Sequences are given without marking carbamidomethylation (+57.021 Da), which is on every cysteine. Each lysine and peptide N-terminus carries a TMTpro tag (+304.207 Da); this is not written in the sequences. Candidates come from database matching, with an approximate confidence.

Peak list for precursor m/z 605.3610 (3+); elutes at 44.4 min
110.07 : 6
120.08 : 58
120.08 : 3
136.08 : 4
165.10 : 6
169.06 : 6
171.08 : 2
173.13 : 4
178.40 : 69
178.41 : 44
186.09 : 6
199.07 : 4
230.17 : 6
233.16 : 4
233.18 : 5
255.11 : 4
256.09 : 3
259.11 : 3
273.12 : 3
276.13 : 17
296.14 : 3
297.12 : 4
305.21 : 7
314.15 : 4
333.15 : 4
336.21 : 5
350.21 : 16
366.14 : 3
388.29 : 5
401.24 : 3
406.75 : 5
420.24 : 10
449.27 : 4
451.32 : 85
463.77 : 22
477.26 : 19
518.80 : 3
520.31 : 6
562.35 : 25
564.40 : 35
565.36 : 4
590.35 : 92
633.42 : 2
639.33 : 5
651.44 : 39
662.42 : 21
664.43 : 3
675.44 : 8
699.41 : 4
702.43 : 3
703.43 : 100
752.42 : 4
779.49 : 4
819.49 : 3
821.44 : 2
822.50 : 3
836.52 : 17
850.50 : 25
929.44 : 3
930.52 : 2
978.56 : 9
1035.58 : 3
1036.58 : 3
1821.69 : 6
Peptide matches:
#1 DGIIFQGQSLK, very high
PTMs: only the fixed ones | Chemical formula: C70[13C]14H138N16[15N]4O23 | Calculated mass: 1813.0595 Da | Share of listed intensity explained: 66% | Source protein: Splicing factor U2AF 65 kDa subunit (U2AF2, P26368) | Termini: one end was not made by the enzyme
Assignments: F immonium = 120.08; int(QG) = 186.09; int(GQS-H2O) = 255.11; int(GQS) = 273.12; int(FQ) = 276.13; tag ion = 305.21; int(QGQ) = 314.15; int(FQG) = 333.15; b1 = 420.24; a2 = 449.27; y1 = 451.32; b2 = 477.26; a3 = 562.35; y2 = 564.40; b3 = 590.35; y3-H2O = 633.42; y3 = 651.44; a4 = 675.44; b4 = 703.43; y4 = 779.49; y5-NH3 = 819.49; a5 = 822.50; y5 = 836.52; b5 = 850.50; b6 = 978.56; b7 = 1035.58; b7 M+1 = 1036.58

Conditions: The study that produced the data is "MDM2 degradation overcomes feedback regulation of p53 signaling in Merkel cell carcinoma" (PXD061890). The origin of the sample is Homo sapiens. The enzyme used for digestion was trypsin. The fragmentation method was HCD, and the measurements were made on Orbitrap Fusion Lumos.